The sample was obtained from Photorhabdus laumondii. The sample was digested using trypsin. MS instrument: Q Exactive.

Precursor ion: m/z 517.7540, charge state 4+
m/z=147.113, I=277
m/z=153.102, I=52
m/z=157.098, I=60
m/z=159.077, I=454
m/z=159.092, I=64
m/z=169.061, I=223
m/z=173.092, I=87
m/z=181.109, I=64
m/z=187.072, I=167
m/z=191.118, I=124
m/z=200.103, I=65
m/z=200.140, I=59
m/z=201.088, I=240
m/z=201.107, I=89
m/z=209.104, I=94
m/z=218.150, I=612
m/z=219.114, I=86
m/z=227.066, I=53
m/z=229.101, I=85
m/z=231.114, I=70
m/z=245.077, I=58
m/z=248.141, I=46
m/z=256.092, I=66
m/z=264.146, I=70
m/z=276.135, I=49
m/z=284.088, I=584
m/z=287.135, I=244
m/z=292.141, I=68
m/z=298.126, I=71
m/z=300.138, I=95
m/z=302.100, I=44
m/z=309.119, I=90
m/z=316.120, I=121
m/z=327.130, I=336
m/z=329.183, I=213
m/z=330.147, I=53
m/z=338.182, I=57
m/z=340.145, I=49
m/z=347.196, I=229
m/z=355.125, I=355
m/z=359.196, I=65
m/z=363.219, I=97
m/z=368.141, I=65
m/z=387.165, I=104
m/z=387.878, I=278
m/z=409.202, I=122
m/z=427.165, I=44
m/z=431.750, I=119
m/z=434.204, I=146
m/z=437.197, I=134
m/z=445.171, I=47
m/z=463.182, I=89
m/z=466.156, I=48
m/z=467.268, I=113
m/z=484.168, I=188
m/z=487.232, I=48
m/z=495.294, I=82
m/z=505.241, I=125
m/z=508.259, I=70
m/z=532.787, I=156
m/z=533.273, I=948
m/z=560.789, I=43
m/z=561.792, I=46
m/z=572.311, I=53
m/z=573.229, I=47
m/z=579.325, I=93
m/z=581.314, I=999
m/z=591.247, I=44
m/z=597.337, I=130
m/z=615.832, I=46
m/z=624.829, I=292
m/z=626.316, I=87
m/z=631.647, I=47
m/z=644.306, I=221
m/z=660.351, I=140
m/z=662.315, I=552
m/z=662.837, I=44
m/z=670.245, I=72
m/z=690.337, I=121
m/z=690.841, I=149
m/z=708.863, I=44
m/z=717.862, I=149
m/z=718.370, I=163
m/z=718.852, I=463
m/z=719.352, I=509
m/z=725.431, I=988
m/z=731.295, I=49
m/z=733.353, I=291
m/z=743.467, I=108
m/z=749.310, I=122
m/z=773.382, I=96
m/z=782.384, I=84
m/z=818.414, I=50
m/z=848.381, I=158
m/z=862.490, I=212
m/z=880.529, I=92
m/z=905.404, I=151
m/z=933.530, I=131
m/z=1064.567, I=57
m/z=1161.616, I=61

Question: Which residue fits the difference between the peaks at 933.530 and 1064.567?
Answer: The separation is 131.037, consistent with methionine (M) at residue mass 131.040.

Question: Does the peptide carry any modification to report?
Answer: None.

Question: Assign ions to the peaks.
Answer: y(1) +K at 147.11, y(3) +PD at 359.20, y(6) +PIR at 725.43, y(6)^2 at 363.22, y(7) +H at 862.49, y(7)^2 at 431.75, y(8) +A at 933.53, y(8)^2 at 467.27, y(9) +M at 1064.57, y(9)^2 at 532.79, y(10) +P at 1161.62, y(10)^2 at 581.31, y(10)^3 at 387.88, y(11)^2 +S at 624.83, y(12)^2 +A at 660.35, y(13)^2 +D at 717.86, y(14)^2 +E at 782.38, b(2) +SA at 159.08, b(3) +Q at 287.14, b(4) +F at 434.20, b(5) +A at 505.24, b(7) +ED at 749.31, y(10)-H2O^2 at 572.31, y(13)-H2O^2 at 708.86, y(14)-H2O^2 at 773.38, b(5)-H2O at 487.23, b(7)-H2O at 731.30, int. PMA at 300.14, int. AED at 316.12, int. MAH at 340.15, int. ASPM at 387.17, int. PMAH at 437.20, int. FAED at 463.18, int. PIRPD at 579.33, y(13)^2 M+1 at 718.37

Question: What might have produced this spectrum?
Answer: SAQFAEDASPMAHPIRPDK
Posterior probability: 99%
Competing matches: none

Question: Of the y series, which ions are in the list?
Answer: y1, y3, y6, y7, y8, y9, y10, y11, y12, y13 and y14.